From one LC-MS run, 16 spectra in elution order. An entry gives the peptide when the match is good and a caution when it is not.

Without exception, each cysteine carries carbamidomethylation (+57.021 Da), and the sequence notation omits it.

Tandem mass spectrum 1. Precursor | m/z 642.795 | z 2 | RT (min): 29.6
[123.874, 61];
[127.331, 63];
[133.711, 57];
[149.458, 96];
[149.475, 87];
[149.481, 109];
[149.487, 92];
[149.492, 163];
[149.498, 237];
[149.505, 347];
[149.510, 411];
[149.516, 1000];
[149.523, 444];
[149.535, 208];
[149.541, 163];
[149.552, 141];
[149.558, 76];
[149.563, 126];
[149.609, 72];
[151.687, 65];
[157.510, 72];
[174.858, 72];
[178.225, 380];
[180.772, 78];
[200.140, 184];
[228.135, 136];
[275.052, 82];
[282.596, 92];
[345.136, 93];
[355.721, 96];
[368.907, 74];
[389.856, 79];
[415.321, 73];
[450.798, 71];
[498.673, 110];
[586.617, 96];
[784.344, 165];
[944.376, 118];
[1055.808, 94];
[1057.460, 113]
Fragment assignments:
y6: 784.344
y7 +C: 944.376
y8 +I: 1057.460
b2 +NI: 228.135
a2: 200.140
Possible identities:
1) NIICPENCHK | probable, 90%

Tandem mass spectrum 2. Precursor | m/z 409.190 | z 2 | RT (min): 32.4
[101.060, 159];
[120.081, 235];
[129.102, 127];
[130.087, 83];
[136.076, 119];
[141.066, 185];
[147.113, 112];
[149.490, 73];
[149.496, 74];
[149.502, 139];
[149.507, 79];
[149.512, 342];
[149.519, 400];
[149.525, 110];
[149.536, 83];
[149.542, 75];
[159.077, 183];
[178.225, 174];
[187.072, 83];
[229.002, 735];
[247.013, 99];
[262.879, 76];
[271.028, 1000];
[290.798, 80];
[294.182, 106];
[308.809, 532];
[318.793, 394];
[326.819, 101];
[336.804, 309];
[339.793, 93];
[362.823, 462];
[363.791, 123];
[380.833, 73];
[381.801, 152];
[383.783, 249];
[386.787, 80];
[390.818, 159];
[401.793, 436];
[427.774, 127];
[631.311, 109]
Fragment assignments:
y1 +K: 147.113
y2 +F: 294.182
y5 +SSY: 631.311
b2 +GE: 187.072
y1-H2O: 129.102
y1-NH3: 130.087
a2: 159.077
immonium F: 120.081
immonium Y: 136.076
Possible identities:
1) GESSYFK | probable, 85%
2) another sequence or form | unlikely, 15%

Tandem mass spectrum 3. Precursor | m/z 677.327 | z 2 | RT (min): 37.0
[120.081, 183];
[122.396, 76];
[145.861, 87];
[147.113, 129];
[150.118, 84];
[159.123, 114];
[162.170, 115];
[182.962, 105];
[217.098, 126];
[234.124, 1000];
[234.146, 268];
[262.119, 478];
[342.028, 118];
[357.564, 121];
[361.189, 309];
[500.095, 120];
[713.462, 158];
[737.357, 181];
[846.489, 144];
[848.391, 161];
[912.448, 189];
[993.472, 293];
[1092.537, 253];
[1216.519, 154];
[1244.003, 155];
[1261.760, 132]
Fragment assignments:
y1 +K: 147.113
y2 +S: 234.146
y6: 737.357
y8 +QQ: 993.472
y9 +V: 1092.537
b2 +NF: 262.119
b3 +V: 361.189
y7-NH3: 848.391
a2: 234.124
immonium F: 120.081
Possible identities:
1) NFVQQM[+15.9949]QDISK | confident, 99%

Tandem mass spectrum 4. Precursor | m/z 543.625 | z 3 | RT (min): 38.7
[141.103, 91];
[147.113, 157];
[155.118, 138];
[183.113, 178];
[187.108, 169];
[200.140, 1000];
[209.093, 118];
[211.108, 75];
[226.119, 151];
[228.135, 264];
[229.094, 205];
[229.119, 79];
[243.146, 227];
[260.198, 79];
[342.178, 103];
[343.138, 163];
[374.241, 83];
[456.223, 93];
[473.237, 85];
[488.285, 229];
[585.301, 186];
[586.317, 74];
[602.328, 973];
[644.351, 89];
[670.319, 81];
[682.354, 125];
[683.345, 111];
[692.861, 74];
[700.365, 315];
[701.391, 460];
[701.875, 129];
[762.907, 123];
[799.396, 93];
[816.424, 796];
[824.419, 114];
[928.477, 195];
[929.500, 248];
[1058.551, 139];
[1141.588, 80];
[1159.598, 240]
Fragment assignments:
y1 +K: 147.113
y2 +I: 260.198
y3 +N: 374.241
y4 +N: 488.285
y5 +N: 602.328
y6 +V: 701.391
y7 +D: 816.424
y8 +I: 929.500
y9 +E: 1058.551
y10 +T: 1159.598
y11 2+ +K: 644.351
b2 +NL: 228.135
b3 +N: 342.178
b6 +KTE: 700.365
b8 +ID: 928.477
b10 +VN: 1141.588
y5-NH3: 585.301
y7-NH3: 799.396
y12-NH3 2+: 692.861
b2-NH3: 211.108
b6-H2O: 682.354
a2: 200.140
int. NN: 229.094
int. ID: 229.119
int. NK: 243.146
int. NNN: 343.138
int. NNNI: 456.223
int. NKTE: 473.237
Possible identities:
1) NLNKTEIDVNNNIK | confident, 99%

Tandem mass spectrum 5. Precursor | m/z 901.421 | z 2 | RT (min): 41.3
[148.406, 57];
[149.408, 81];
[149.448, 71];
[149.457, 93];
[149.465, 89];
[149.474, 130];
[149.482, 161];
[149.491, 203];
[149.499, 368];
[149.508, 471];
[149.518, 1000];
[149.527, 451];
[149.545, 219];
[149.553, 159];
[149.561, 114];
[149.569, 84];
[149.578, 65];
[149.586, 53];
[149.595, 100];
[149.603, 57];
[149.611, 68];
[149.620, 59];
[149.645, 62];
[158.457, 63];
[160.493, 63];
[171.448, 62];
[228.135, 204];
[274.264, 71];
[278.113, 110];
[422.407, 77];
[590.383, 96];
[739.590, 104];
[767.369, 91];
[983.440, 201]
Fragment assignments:
y6: 767.369
y8 +DT: 983.440
b2 +IN: 228.135
Possible identities:
1) INYNSNLDTNYNTQK | possible, 60%
2) another sequence or form | possible, 40%

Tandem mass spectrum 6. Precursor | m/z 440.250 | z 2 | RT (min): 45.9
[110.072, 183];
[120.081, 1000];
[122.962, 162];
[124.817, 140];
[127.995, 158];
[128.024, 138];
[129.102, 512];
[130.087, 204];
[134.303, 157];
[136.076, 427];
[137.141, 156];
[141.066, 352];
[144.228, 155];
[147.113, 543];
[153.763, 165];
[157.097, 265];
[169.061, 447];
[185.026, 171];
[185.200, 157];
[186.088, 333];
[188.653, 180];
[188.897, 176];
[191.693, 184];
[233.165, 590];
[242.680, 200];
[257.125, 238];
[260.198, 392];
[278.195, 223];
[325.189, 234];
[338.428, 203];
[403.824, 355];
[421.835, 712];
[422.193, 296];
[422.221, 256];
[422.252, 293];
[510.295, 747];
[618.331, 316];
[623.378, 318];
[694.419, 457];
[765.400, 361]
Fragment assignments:
y1 +K: 147.113
y2 +I: 260.198
y4 +SY: 510.295
y5 +L: 623.378
y6 +A: 694.419
b2 +AN: 186.088
b3 +A: 257.125
y1-H2O: 129.102
y1-NH3: 130.087
b2-NH3: 169.061
immonium Y: 136.076
Possible identities:
1) ANALSYIK | confident, 99%

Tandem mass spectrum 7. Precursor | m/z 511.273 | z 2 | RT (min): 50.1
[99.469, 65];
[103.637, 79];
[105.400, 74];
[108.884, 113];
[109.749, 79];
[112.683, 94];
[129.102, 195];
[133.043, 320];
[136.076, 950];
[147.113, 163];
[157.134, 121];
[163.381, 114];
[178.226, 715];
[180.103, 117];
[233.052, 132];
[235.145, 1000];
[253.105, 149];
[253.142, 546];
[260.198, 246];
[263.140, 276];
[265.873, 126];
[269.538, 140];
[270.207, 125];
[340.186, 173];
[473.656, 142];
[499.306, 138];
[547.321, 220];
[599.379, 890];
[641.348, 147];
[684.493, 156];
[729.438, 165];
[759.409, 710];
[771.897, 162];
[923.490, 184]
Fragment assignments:
y1 +K: 147.113
y2 +L: 260.198
y5 +PIE: 599.379
y6 +C: 759.409
b2 +VY: 263.140
y1-H2O: 129.102
a2: 235.145
int. PIE: 340.186
immonium C(cam): 133.043
immonium Y: 136.076
Possible identities:
1) VYCPIELK | probable, 95%

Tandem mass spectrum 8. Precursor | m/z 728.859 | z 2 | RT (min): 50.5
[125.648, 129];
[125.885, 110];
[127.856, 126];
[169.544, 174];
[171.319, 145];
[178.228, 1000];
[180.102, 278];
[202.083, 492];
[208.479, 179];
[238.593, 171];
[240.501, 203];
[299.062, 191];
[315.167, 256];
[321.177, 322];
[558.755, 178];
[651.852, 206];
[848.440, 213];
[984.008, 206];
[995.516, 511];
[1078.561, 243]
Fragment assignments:
y3 +SSK: 321.177
y8: 848.440
y9 +F: 995.516
b2 +SN: 202.083
b3 +L: 315.167
Possible identities:
1) SNLM[+15.9949]FNSVNISSK | probable, 90%

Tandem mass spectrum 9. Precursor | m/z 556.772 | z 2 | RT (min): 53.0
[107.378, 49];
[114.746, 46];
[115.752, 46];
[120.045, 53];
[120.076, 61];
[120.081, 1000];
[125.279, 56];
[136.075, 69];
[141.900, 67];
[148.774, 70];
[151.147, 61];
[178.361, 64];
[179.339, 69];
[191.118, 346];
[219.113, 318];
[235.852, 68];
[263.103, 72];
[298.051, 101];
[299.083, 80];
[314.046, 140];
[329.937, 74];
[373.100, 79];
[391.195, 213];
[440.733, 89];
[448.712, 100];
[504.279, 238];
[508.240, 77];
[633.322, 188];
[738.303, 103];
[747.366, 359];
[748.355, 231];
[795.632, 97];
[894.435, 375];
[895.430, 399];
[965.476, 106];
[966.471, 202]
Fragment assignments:
y3 +SER: 391.195
y4 +I: 504.279
y5 +E: 633.322
y6 +N: 747.366
y7 +F: 894.435
y8 +A: 965.476
b2 +FA: 219.113
a2: 191.118
immonium F: 120.081
y7 13C: 895.430
Possible identities:
1) FAFNEISER | confident, 99%

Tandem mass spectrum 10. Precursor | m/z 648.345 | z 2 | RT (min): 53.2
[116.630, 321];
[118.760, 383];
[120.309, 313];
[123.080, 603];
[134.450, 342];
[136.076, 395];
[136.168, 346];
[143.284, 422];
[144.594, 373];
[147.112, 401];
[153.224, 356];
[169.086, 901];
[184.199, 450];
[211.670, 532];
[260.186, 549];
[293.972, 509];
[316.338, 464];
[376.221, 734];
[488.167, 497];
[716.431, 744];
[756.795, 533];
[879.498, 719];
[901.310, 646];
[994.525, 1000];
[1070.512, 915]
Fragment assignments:
y1 +K: 147.112
y3 +TQ: 376.221
y6 +INI: 716.431
y7 +Y: 879.498
y8 +D: 994.525
immonium Y: 136.076
Possible identities:
1) TSIDYINITQK | confident, 99%

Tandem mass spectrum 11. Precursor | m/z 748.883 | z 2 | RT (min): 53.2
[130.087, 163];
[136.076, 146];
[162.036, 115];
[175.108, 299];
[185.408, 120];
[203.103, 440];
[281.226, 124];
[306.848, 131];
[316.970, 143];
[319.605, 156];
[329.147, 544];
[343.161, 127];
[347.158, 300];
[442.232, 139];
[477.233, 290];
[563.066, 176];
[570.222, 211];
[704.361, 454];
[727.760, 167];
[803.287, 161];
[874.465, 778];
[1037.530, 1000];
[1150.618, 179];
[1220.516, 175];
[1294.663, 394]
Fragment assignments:
y4: 477.233
y6 +NI: 704.361
y8 +GI: 874.465
y9 +Y: 1037.530
y10 +I: 1150.618
y12 +GS: 1294.663
b2 +TT: 203.103
b4 +GS: 347.158
y1-NH3: 130.087
b4-H2O: 329.147
b5-H2O: 442.232
a2: 175.108
int. IND: 343.161
immonium Y: 136.076
Possible identities:
1) TTGSIYGININDTK | probable, 90%

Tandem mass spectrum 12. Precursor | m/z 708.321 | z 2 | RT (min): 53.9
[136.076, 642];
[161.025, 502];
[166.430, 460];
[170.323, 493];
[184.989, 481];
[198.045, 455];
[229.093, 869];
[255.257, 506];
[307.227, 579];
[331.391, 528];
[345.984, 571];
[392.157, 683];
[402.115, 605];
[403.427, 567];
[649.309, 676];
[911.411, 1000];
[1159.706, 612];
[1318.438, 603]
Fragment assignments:
y5: 649.309
y7 +FD: 911.411
b2 +NN: 229.093
b3 +Y: 392.157
immonium Y: 136.076
Possible identities:
1) NNYLFDNCISR | probable, 90%

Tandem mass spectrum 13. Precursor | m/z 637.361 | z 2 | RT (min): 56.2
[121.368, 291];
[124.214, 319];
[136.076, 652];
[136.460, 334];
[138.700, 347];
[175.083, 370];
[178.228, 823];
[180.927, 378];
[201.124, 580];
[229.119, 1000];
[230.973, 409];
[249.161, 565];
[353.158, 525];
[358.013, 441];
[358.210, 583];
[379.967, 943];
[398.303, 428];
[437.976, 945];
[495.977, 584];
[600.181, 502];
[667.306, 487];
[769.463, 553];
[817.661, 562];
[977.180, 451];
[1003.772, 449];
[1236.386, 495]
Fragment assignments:
y3 +PNK: 358.210
y7: 769.463
b2 +VE: 229.119
a2: 201.124
immonium Y: 136.076
Possible identities:
1) VEYIILNAPNK | probable, 90%

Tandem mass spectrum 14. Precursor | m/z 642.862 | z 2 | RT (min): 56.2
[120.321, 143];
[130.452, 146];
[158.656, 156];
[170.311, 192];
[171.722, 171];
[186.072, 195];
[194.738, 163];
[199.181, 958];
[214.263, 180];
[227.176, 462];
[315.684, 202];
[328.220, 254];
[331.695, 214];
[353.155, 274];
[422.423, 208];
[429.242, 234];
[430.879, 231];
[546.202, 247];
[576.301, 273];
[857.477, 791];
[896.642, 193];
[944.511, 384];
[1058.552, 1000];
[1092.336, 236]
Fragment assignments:
y5: 576.301
y8 +PLA: 857.477
y8 2+: 429.242
y9 +S: 944.511
y10 +N: 1058.552
b2 +IL: 227.176
a2: 199.181
Possible identities:
1) ILNSPLASLNDK | probable, 90%

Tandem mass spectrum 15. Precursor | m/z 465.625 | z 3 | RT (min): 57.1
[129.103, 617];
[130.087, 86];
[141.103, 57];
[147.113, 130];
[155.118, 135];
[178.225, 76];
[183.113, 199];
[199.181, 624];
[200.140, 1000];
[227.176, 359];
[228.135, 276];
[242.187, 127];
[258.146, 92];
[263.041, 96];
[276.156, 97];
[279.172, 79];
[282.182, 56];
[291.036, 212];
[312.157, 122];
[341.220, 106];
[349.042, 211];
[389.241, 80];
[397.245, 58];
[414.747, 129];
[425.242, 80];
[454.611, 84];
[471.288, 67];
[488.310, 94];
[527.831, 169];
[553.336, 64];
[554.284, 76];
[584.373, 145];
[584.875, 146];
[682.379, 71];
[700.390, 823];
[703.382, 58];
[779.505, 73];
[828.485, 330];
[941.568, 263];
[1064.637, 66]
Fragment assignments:
y1 +K: 147.113
y2 +E: 276.156
y3 +I: 389.241
y4 +V: 488.310
y6 +PD: 700.390
y7 +K: 828.485
y7 2+: 414.747
y8 +I: 941.568
y8 2+: 471.288
y9 2+ +I: 527.831
y10 2+ +I: 584.373
b2 +NL: 228.135
b3 +I: 341.220
y1-H2O: 129.103
y1-NH3: 130.087
y2-H2O: 258.146
y6-H2O: 682.379
a2: 200.140
int. LI-CO: 199.181
int. LI: 227.176
int. IK: 242.187
int. PDV: 312.157
int. PDVI: 425.242
int. PDVIE: 554.284
y10 2+ 13C: 584.875
Possible identities:
1) NLIIIKPDVIEK | confident, 99%

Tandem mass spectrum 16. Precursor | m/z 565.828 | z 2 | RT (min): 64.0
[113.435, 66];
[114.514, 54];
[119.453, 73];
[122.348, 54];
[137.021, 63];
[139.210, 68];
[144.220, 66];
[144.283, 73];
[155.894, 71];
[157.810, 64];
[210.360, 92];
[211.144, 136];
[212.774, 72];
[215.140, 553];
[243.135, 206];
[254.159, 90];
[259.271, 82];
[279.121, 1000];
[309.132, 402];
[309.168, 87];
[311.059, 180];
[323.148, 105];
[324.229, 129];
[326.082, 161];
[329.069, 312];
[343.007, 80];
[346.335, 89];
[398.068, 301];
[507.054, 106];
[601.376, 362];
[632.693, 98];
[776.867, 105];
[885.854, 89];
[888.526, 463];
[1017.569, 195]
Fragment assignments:
y5: 601.376
y8 +SSL: 888.526
y9 +E: 1017.569
b2 +IE: 243.135
a2: 215.140
int. LPL: 324.229
Possible identities:
1) IESSLPLLMK | probable, 90%

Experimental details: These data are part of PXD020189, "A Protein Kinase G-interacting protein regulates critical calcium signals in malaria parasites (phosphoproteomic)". The analysed material came from Plasmodium berghei ANKA. Proteins separated by SDS-PAGE, 180-220 kDa band excised, in-gel trypsin digestion, TiO2 then Fe-NTA phosphopeptide enrichment; nanoLC C18 90 min gradient, Orbitrap Fusion Lumos DDA with HCD. The sample was digested using trypsin. Measured on Orbitrap Fusion Lumos.